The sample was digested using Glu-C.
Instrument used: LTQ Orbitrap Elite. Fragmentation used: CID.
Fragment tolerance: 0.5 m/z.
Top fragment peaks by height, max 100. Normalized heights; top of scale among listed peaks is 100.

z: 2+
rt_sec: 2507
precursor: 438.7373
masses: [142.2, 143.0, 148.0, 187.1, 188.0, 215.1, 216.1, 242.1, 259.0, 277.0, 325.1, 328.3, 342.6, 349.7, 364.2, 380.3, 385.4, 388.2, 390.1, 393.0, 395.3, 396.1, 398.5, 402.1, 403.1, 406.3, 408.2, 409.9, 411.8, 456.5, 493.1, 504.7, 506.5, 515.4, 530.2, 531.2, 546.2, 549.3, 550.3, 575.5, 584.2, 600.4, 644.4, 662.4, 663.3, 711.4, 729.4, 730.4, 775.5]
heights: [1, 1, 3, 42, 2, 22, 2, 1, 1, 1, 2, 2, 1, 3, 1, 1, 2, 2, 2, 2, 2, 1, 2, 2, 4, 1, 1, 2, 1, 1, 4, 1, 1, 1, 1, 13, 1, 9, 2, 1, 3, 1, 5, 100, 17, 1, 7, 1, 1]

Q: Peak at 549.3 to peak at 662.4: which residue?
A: The distance between the peaks is 113.1, which fits the residue mass of leucine or isoleucine (L/I), 113.1.

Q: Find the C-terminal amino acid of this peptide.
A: E (glutamate).

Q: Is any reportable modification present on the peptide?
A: No, none.

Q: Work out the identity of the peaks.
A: y1 at 148.0, y5 at 549.3, y6 at 662.4, b2 at 215.1, b7 at 729.4, y4-H2O at 403.1, y5-H2O at 531.2, y6-H2O at 644.4, a2 at 187.1, y5+i at 550.3, y6+i at 663.3, b7+i at 730.4

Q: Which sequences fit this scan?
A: TILKGSEE
Chance of being right: 99%

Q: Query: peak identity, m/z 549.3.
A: Identity of m/z 549.3: y5 - the last 5 residues (KGSEE), charge 1+.

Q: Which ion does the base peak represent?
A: m/z 662.4 is due to y6, that is, the last 6 residues (LKGSEE), charge 1+.

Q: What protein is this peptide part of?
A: Large ribosomal subunit protein uL1A (rpl102, O14363), residues 15 to 22.

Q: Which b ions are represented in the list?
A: b2 and b7.